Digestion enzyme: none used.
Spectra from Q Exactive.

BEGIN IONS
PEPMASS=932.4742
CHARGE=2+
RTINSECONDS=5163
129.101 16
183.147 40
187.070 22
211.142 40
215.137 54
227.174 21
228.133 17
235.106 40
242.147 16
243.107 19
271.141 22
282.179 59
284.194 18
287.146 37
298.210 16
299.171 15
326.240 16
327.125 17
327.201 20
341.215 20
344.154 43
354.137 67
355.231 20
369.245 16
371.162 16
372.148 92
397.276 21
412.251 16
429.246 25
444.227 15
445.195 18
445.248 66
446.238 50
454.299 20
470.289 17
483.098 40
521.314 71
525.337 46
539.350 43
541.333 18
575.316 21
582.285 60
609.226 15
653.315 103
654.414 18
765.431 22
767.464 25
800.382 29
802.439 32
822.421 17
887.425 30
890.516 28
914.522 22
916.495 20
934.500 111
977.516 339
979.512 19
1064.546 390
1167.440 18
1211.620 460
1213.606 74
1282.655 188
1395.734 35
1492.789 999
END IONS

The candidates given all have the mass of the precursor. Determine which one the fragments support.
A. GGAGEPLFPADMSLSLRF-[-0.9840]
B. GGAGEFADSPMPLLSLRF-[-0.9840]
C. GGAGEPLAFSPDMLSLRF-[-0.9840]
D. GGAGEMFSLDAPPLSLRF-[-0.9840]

Final answer: C, GGAGEPLAFSPDMLSLRF-[-0.9840].

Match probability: 99%
Peak annotations:
  1492.789 y13
  1211.620 y10
  1064.546 y9
  977.516 y8
  1282.655 y11
  653.315 b8
  372.148 b5
  521.314 y4
  354.137 b5-H2O
  445.248 internal MLSL
  582.285 b7
  282.179 internal PLA
  344.154 a5
  183.147 internal PL-CO
  235.106 internal FS
  211.142 internal PL
  1395.734 y12
  887.425 b10
  800.382 b9
  429.246 internal PLAF
  765.431 y6
  187.070 internal GE
  243.107 b4